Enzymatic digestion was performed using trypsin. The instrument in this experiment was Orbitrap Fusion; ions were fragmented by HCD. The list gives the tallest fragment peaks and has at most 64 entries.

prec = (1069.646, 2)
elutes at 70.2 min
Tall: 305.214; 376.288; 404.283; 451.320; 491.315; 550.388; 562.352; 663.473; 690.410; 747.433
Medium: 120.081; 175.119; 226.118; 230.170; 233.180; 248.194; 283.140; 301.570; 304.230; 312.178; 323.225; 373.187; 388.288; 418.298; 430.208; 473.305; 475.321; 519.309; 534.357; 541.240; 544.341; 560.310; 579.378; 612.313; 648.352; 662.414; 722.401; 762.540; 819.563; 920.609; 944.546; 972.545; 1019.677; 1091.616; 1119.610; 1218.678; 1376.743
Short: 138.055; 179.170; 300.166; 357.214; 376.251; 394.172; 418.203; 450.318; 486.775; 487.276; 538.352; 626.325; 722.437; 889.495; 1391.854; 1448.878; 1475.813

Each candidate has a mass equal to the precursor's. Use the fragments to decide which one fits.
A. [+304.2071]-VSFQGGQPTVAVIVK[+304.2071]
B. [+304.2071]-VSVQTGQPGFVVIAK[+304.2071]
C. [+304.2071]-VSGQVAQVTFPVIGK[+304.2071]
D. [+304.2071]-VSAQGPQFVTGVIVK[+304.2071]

Candidate D.

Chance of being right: 99%
Matched peaks: y1+ at 451.320; b1+ at 404.283; b4+ at 690.410; y2+ at 550.388; a1+ at 376.288; b5+ at 747.433; b2+ at 491.315; intact tag at 305.214; y3+ at 663.473; b3+ at 562.352; y6+ at 920.609; y5+ at 819.563; b7+ at 972.545; PQ internal at 226.118; a4+ at 662.414; b3-H2O+ at 544.341; b9+ at 1218.678; b8+ at 1119.610; y7+ at 1019.677; QGP internal at 283.140; a3+ at 534.357; a8+ at 1091.616; PQF internal at 373.187; immonium F at 120.081; b2-H2O+ at 473.305; a7+ at 944.546; y4+ at 762.540; b11+ at 1376.743; GPQF internal at 430.208; y10+ at 1391.854; VTGV internal at 357.214; b12+ at 1475.813; y11+ at 1448.878